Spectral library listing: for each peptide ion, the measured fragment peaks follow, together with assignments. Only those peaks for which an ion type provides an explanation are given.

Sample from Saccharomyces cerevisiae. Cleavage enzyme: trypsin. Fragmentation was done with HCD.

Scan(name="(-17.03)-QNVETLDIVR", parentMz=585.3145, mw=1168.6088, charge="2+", mz=np.array([716.433,175.120,845.475,502.300,615.383,297.157,387.273,827.459,325.151,274.188,226.082]), intensity=np.array([100.0,73.6,54.9,52.9,47.6,43.8,30.9,30.4,30.1,27.2,16.2]), annotation=["y6","y1","y7","y4","y5","a3","y3","y7-H2O","b3","y2","b2"])
Probability: 99%